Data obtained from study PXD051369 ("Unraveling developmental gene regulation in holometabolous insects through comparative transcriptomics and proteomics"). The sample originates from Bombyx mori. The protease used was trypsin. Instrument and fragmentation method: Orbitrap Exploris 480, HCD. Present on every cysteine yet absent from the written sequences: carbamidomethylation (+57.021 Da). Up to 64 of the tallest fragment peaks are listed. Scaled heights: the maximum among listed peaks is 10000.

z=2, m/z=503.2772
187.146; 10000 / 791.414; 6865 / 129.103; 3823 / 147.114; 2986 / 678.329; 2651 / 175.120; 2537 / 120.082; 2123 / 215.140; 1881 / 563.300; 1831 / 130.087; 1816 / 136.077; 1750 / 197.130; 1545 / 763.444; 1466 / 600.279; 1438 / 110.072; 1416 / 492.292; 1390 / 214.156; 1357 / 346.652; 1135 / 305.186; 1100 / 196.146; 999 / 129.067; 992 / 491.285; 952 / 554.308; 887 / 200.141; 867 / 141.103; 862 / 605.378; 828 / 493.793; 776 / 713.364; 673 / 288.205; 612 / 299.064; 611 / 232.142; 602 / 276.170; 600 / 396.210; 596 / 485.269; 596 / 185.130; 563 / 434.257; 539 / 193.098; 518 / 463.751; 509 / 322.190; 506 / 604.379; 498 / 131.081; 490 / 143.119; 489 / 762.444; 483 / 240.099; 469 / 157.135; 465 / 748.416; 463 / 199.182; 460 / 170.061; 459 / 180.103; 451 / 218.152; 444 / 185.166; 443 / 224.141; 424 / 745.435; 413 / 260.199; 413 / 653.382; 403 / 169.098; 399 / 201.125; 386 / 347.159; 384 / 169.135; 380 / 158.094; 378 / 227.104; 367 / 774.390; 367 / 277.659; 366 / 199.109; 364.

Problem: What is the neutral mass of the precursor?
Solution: 1004.540 Da, which is the difference m/z − 1.00728 multiplied by 2.

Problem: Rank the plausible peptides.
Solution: TILDEMKR (prob. 98%)

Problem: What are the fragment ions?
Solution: 158.09 (y(1)-NH3); 175.12 (y(1)); 187.15 (a(2)); 197.13 (b(2)-H2O); 215.14 (b(2)); 396.21 (y(6) 2+); 434.26 (y(3)); 563.30 (y(4)); 678.33 (y(5)); 774.39 (y(6)-NH3); 791.41 (y(6))

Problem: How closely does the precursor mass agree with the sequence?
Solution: Theoretical m/z 503.2735; mass error +7.3 ppm.

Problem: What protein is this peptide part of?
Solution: Cytochrome P450 (A0A8R1WF28), residues 262 to 269.

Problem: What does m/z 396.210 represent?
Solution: It is y(6) 2+ at m/z 396.210: the last 6 residues (LDEMKR), charge 2+.